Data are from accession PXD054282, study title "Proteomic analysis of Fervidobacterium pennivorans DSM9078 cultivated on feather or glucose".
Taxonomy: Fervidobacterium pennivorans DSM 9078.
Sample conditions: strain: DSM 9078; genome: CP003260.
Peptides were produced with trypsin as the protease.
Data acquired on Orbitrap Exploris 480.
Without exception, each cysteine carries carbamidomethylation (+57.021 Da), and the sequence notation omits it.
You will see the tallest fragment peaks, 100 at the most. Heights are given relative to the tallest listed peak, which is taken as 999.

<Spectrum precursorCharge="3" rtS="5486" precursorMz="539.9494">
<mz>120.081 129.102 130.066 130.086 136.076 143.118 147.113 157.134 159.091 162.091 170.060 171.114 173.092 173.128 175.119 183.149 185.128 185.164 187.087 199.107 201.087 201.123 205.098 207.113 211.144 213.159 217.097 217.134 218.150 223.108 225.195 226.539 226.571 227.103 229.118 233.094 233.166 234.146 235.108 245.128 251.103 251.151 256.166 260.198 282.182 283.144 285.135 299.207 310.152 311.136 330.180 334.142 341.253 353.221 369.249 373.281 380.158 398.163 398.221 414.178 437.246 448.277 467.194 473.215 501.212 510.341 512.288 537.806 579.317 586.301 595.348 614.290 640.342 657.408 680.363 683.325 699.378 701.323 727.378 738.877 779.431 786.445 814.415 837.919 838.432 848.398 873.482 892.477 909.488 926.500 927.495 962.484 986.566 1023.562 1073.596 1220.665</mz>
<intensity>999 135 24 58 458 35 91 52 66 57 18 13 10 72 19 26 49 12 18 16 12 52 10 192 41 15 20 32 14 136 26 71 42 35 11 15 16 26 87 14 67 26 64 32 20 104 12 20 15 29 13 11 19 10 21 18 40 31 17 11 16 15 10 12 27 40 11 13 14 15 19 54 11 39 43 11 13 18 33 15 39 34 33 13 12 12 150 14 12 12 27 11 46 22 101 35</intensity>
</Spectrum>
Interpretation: FSYFSLSEFHLLK
How sure: 99%
Modifications: none
Molecular formula: C80H112N16O20
Theoretical neutral mass: 1616.8239 Da
Mass error: +1.5 ppm
Species: Fervidobacterium pennivorans
Stretches of unproven order: F1-S2
Labelled peaks:
  120.081 F immonium
  129.102 y1-H2O
  130.086 y1-NH3
  136.076 Y immonium
  147.113 y1
  173.128 int SL-CO
  201.123 int SL
  207.113 a2
  217.097 b2-H2O
  223.108 int SY-CO
  233.094 int SY-H2O
  235.108 b2
  251.103 int SY
  251.151 int HL
  260.198 y2
  283.144 int YF-CO
  285.135 int FH
  311.136 int YF
  373.281 y3
  380.158 b3-H2O
  398.221 int FHL
  414.178 int EFH
  437.246 y7++
  501.212 int SEFH
  510.341 y4
  657.408 y5
  727.378 y12-NH3++
  786.445 y6
  873.482 y7
  986.566 y8
  1073.596 y9
  1220.665 y10